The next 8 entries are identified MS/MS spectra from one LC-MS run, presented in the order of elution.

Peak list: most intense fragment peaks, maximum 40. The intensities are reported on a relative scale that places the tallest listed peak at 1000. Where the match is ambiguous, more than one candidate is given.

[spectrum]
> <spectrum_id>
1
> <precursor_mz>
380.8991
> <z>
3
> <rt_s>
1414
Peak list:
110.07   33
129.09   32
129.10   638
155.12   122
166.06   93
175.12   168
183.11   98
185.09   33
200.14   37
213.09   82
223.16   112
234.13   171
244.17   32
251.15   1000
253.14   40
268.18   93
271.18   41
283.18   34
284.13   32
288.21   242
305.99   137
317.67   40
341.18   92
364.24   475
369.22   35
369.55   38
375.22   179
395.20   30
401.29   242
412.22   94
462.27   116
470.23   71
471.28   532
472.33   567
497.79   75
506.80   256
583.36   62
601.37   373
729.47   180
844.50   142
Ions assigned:
y1: 175.12
b2-NH3: 183.11
internal-PD-CO: 185.09
b2: 200.14
internal-PD: 213.09
y2-NH3: 271.18
internal-APD: 284.13
y2: 288.21
internal-PDK: 341.18
precursor-NH3(3+): 375.22
b4-NH3: 395.20
y3: 401.29
b4: 412.22
y8-H2O(2+): 462.27
internal-PDKE: 470.23
y8(2+): 471.28
y4: 472.33
y9-H2O(2+): 497.79
y9(2+): 506.80
y5-H2O: 583.36
y5: 601.37
y6: 729.47
y7: 844.50
Peptide matches:
1. KAPDKEAILR, probability 0.99
Error: +8.1 ppm | Share of listed intensity explained: 54%

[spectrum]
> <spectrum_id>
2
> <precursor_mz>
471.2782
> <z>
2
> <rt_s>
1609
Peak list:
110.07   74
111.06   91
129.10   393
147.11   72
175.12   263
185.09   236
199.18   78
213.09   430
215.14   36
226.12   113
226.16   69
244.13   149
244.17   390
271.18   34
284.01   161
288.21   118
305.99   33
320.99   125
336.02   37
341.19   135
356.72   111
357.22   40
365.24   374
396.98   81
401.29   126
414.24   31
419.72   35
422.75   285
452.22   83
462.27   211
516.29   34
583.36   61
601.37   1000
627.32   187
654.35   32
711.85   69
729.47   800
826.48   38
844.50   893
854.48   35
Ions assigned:
y1: 175.12
a2: 185.09
b2: 213.09
internal-DK: 244.13
y2-NH3: 271.18
y2: 288.21
b3: 341.19
y6-NH3(2+): 356.72
y6(2+): 365.24
y3: 401.29
y7-NH3(2+): 414.24
y7(2+): 422.75
b4-H2O: 452.22
precursor-H2O(2+): 462.27
y5-H2O: 583.36
y5: 601.37
b6: 654.35
y6: 729.47
y7: 844.50
Peptide matches:
1. PDKEAILR, probability 0.99
Error: +8.1 ppm | Share of listed intensity explained: 71%

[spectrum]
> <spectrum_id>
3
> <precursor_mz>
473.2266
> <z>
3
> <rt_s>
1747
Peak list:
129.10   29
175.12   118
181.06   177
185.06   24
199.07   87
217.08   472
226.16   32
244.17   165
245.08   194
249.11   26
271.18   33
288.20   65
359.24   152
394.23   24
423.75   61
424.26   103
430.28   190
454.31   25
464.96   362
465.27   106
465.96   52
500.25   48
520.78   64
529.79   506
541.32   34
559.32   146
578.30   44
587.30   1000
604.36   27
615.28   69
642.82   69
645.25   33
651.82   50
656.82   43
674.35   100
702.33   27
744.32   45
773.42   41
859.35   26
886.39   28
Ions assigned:
y1: 175.12
a2: 217.08
b2: 245.08
y2-NH3: 271.18
y2: 288.20
y3: 359.24
y4: 430.28
y8(2+): 465.27
internal-DERV: 500.25
y9-H2O(2+): 520.78
y9(2+): 529.79
y5-H2O: 541.32
y5: 559.32
y10-H2O(2+): 578.30
y10(2+): 587.30
y11-H2O(2+): 642.82
b5: 645.25
y11(2+): 651.82
y6: 674.35
b6: 744.32
y7: 773.42
b7: 859.35
Peptide matches:
1. DEDERVDEAALR, probability 0.99
Error: +7.0 ppm | Share of listed intensity explained: 72%

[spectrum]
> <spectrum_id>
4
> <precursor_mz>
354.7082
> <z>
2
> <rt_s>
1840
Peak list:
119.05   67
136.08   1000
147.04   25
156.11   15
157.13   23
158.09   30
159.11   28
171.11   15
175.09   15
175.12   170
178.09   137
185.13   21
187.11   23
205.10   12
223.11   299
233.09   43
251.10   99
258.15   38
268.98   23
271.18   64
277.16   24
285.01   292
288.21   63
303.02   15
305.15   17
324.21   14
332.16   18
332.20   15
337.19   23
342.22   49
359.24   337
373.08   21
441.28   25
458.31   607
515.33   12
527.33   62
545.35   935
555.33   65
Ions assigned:
Imm-Y: 136.08
internal-AL-CO: 157.13
y1-NH3: 158.09
internal-SV-CO: 159.11
internal-VA: 171.11
y1: 175.12
internal-AL: 185.13
internal-SV: 187.11
a2: 223.11
b2-H2O: 233.09
b2: 251.10
internal-SVA: 258.15
y2-NH3: 271.18
y2: 288.21
b3-H2O: 332.16
y3-NH3: 342.22
y3: 359.24
y4-NH3: 441.28
y4: 458.31
y5-H2O: 527.33
y5: 545.35
Peptide matches:
1. YSVALR, probability 0.99
Error: +7.4 ppm | Share of listed intensity explained: 83%

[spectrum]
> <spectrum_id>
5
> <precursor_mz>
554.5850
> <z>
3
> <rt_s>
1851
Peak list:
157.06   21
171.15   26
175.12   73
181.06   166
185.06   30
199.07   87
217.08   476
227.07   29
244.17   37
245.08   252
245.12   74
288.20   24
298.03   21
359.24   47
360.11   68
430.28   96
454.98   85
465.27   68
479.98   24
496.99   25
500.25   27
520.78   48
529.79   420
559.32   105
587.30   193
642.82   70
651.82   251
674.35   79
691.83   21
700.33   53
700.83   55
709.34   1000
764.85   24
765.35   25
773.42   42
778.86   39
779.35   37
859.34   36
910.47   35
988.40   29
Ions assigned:
y1: 175.12
a2: 217.08
b2-H2O: 227.07
b2: 245.08
y2: 288.20
y3: 359.24
b3: 360.11
y4: 430.28
y8(2+): 465.27
internal-DERV: 500.25
y9-H2O(2+): 520.78
y9(2+): 529.79
y5: 559.32
y10(2+): 587.30
y11-H2O(2+): 642.82
y11(2+): 651.82
y6: 674.35
y12-H2O(2+): 700.33
y12-NH3(2+): 700.83
y12(2+): 709.34
y13-H2O(2+): 764.85
y13-NH3(2+): 765.35
y7: 773.42
b8: 988.40
Peptide matches:
1. DEDEDERVDEAALR, probability 0.99
Error: +9.3 ppm | Share of listed intensity explained: 82%

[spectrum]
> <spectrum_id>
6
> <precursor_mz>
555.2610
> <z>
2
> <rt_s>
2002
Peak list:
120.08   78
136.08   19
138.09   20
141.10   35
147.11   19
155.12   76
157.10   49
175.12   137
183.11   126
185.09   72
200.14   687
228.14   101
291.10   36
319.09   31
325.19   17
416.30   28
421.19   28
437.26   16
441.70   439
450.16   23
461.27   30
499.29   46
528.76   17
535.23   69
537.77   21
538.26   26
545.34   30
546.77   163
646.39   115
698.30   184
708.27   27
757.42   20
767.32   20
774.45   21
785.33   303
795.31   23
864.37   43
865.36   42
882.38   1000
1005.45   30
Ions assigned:
Imm-Y: 136.08
internal-PS-CO: 157.10
y1: 175.12
internal-PS: 185.09
a2: 200.14
b2: 228.14
b3: 325.19
y3: 421.19
y7(2+): 441.70
y4: 535.23
y5: 698.30
internal-PSYNMD: 708.27
y6-H2O: 767.32
y6: 785.33
y7-H2O: 864.37
y7-NH3: 865.36
y7: 882.38
Peptide matches:
1. NLPSYNMDR, probability 0.99
Error: +9.3 ppm | Share of listed intensity explained: 76%

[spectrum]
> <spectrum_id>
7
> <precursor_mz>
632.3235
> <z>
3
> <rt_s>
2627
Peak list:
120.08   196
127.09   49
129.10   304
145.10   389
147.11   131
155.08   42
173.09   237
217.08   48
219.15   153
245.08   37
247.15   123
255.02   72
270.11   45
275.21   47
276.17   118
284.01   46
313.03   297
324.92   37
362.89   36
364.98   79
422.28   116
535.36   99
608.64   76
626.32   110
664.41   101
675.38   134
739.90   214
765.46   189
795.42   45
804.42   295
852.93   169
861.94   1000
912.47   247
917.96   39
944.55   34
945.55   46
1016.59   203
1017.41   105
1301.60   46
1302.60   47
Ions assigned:
Imm-F: 120.08
y1-H2O: 129.10
a2: 145.10
y1: 147.11
b2-H2O: 155.08
b2: 173.09
internal-TD: 217.08
internal-DE: 245.08
b3-H2O: 270.11
y2: 275.21
internal-FK: 276.17
y3: 422.28
y4: 535.36
y15(3+): 608.64
precursor-H2O(3+): 626.32
y5: 664.41
y11(2+): 675.38
y12(2+): 739.90
y6: 765.46
y13-H2O(2+): 795.42
y13(2+): 804.42
y14-H2O(2+): 852.93
y14(2+): 861.94
y15(2+): 912.47
b9: 1017.41
Peptide matches:
1. ATDEEARDELTEIFKK, probability 0.99
Error: +8.8 ppm | Share of listed intensity explained: 77%

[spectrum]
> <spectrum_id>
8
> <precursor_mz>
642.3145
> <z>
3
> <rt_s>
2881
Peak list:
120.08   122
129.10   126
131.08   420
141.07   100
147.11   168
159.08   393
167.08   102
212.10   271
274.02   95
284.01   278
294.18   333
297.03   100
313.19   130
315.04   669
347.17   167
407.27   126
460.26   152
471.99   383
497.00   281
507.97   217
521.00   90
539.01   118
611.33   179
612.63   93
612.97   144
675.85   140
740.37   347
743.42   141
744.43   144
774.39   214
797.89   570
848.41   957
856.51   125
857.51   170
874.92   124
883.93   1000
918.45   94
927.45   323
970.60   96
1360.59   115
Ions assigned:
Imm-F: 120.08
y1-H2O: 129.10
a2: 131.08
b2-H2O: 141.07
y1: 147.11
b2: 159.08
b3-H2O: 212.10
y2: 294.18
y3: 407.27
y10(2+): 611.33
y11(2+): 675.85
y12(2+): 740.37
y13(2+): 797.89
y14(2+): 848.41
y15-H2O(2+): 874.92
y15(2+): 883.93
y16-H2O(2+): 918.45
y16(2+): 927.45
Peptide matches:
1. ASATDEEARDELTEIFK, probability 0.99
Error: +8.0 ppm | Share of listed intensity explained: 59%

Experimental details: Taxon: Homo sapiens. The technique used to fragment the peptides was HCD.